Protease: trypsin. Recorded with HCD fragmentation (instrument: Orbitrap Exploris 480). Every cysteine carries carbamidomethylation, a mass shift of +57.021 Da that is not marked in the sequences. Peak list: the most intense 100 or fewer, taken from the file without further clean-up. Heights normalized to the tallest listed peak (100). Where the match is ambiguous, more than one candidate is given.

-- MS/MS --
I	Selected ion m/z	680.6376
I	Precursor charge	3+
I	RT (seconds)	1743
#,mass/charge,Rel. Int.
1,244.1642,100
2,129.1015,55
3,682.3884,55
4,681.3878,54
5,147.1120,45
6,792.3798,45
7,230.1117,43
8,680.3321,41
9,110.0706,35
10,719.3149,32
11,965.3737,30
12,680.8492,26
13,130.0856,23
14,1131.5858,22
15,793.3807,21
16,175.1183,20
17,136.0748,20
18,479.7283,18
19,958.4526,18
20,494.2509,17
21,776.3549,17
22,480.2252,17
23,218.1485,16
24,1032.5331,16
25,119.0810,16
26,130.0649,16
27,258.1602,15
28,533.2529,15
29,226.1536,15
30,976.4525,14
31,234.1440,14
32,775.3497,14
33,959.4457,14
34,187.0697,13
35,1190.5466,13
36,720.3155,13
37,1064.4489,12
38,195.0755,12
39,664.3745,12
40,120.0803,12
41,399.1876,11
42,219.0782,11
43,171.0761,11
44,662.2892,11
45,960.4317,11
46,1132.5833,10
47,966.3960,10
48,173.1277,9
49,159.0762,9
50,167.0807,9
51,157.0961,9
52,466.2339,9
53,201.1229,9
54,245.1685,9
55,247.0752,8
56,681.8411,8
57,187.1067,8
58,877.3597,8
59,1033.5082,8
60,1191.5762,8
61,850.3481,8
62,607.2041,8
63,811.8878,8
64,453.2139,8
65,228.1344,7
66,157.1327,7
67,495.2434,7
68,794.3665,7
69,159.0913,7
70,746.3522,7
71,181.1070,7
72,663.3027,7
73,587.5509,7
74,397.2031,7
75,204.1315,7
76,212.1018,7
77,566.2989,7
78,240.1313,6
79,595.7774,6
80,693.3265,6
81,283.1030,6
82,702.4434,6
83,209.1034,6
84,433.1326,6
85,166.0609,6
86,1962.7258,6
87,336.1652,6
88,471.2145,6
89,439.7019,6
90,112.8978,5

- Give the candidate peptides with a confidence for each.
  WVAHPSNPSVDMGESSDPK
How sure: confident

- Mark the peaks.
  147.1120 y1, 244.1642 y2, 533.2529 y5, 662.2892 y6, 719.3149 y7, 850.3481 y8, 965.3737 y9, 1064.4489 y10, 494.2509 b4, 792.3798 b7, 976.4525 b9, 1190.5466 b11, 595.7774 b11++, 129.1015 y1-H2O, 130.0856 y1-NH3, 226.1536 y2-H2O, 775.3497 b7-NH3, 958.4526 b9-H2O, 479.7283 b9-H2O++, 258.1602 a2, 159.0762 int(GE-CO), 181.1070 int(AH-CO), 187.0697 int(GE), 187.1067 int(SV), 209.1034 int(AH), 212.1018 int(NP), 399.1876 int(PSVD), 433.1326 int(DMGE), 110.0706 Imm-H, 159.0913 Imm-W, 245.1685 y2 13C, 720.3155 y7 13C, 793.3807 b7 13C

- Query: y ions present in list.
  y1, y2, y5, y6, y7, y8, y9 and y10.

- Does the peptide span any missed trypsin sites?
  No, none.